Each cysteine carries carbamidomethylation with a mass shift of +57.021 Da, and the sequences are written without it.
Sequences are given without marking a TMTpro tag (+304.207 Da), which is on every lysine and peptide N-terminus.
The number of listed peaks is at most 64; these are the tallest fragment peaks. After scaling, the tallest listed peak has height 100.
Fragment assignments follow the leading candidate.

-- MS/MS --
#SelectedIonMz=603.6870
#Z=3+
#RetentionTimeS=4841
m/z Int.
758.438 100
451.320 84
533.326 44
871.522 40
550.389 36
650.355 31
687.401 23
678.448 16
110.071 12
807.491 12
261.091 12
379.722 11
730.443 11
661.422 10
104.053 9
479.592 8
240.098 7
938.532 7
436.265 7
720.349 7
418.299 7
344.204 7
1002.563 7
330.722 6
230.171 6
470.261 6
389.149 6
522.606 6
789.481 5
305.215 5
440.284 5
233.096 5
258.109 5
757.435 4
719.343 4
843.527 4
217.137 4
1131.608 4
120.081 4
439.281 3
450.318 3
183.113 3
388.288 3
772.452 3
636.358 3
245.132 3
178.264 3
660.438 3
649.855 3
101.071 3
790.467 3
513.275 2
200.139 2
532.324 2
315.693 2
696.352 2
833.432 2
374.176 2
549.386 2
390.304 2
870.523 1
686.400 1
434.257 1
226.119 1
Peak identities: 101.071 imm Q, 104.053 imm M, 217.137 int. IM-CO, 226.119 int. PGA, 233.096 int. ME-CO, 240.098 int. EQ-H2O, 245.132 int. IM, 258.109 int. EQ, 261.091 int. ME, 305.215 tag ion, 374.176 int. IME, 389.149 int. MEQ, 390.304 a1+, 418.299 b1+, 451.320 y1+, 533.326 b2+, 550.389 y2+, 660.438 y3-H2O+, 661.422 y3-NH3+, 678.448 y3+, 687.401 b4+, 730.443 a5+, 758.438 b5+, 789.481 y4-H2O+, 790.467 y4-NH3+, 807.491 y4+, 843.527 a6+, 871.522 b6+, 938.532 y5+, 1002.563 b7+, 1131.608 b8+
Peptide call: LDPGAIMEQVK
Posterior probability: 0.99
Formula: C68[13C]14H139N15[15N]4O23S | Error: +1.6 ppm | Backbone bonds with an ion: 9 of 10 | Protein: Mitochondrial import inner membrane translocase subunit Tim13 (Timm13, P62075) | Position in protein: 17-27 | Species: Mus musculus | Order not shown by the fragments: P3-G4

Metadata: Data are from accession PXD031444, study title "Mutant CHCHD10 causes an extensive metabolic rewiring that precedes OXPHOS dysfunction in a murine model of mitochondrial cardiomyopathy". Species sampled: Mus musculus. Sample conditions: material: heart. The sample was digested using trypsin. Run on Orbitrap Fusion Lumos, fragmented with HCD.